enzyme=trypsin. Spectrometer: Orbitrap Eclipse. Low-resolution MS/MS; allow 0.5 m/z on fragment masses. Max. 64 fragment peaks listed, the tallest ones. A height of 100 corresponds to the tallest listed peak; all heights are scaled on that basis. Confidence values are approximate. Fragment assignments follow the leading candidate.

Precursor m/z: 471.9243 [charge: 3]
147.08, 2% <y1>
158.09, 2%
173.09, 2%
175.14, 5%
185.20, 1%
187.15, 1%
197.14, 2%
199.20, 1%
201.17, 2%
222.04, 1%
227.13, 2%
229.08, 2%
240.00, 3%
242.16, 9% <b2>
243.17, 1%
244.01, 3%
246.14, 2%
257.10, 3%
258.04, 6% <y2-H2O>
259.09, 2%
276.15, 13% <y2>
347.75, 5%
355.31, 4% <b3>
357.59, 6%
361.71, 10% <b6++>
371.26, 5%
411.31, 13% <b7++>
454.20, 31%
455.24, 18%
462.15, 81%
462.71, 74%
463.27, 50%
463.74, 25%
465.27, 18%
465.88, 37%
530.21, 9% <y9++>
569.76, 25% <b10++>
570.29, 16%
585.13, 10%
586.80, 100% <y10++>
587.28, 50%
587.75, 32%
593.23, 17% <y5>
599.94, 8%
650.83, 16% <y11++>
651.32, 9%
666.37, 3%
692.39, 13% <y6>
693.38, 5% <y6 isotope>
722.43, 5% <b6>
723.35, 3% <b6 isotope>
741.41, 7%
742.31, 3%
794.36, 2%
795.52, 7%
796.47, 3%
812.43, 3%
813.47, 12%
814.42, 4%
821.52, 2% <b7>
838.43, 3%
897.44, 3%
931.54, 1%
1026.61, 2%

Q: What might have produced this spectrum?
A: LKLETHVSTEEK
Confidence: 99%

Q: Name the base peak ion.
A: m/z 586.80 = y10++; the last 10 residues (LETHVSTEEK), charge 2+.

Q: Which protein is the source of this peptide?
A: COPII coat assembly protein SEC16 (SEC16, P48415), residues 261 to 272.